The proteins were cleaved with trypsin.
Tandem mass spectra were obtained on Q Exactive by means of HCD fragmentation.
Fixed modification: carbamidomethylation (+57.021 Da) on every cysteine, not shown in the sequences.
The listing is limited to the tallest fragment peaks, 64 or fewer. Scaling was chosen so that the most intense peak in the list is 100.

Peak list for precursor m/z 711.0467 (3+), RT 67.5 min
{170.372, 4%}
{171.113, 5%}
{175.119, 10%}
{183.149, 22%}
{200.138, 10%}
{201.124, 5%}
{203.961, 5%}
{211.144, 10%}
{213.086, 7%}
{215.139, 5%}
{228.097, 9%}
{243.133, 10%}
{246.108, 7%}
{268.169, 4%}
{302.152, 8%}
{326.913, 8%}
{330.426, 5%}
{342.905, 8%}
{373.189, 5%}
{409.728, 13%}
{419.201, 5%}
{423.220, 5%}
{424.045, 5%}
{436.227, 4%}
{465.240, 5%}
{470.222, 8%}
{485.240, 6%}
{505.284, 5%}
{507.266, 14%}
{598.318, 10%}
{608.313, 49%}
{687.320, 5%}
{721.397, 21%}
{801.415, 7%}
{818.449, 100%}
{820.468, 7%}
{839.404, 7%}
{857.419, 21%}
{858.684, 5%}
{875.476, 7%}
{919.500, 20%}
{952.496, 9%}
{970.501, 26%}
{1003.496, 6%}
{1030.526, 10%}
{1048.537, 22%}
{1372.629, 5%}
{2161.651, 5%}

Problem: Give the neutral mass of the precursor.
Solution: A neutral mass of 2130.118 Da follows from (m/z − 1.00728) × 3.

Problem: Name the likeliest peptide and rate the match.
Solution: GLMAKPDGSIIETPITANFR, probability 0.99

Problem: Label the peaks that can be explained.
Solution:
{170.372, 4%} n/a
{171.113, 5%} b2
{175.119, 10%} y1
{183.149, 22%} int(PI-CO)
{200.138, 10%} int(AK)
{201.124, 5%} int(SI)
{203.961, 5%} n/a
{211.144, 10%} int(PI)
{213.086, 7%} int(PD)
{215.139, 5%} int(IT)
{228.097, 9%} n/a
{243.133, 10%} int(IE)
{246.108, 7%} n/a
{268.169, 4%} n/a
{302.152, 8%} b3
{326.913, 8%} n/a
{330.426, 5%} n/a
{342.905, 8%} n/a
{373.189, 5%} b4
{409.728, 13%} y7²⁺
{419.201, 5%} y3-NH3
{423.220, 5%} n/a
{424.045, 5%} n/a
{436.227, 4%} y3
{465.240, 5%} n/a
{470.222, 8%} int(PDGSI)
{485.240, 6%} n/a
{505.284, 5%} n/a
{507.266, 14%} y4
{598.318, 10%} n/a
{608.313, 49%} y5
{687.320, 5%} n/a
{721.397, 21%} y6
{801.415, 7%} y7-NH3
{818.449, 100%} y7
{820.468, 7%} n/a
{839.404, 7%} b9-H2O
{857.419, 21%} b9
{858.684, 5%} n/a
{875.476, 7%} n/a
{919.500, 20%} y8
{952.496, 9%} b10-H2O
{970.501, 26%} b10
{1003.496, 6%} n/a
{1030.526, 10%} y9-H2O
{1048.537, 22%} y9
{1372.629, 5%} n/a
{2161.651, 5%} n/a

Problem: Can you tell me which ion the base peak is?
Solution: The ion y7 gives the peak at m/z 818.449; it corresponds to the last 7 residues (PITANFR), charge 1+.

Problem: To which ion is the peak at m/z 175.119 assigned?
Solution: The ion y1 accounts for m/z 175.119: the last residue (R), charge 1+.

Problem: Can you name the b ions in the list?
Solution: b2, b3, b4, b9 and b10.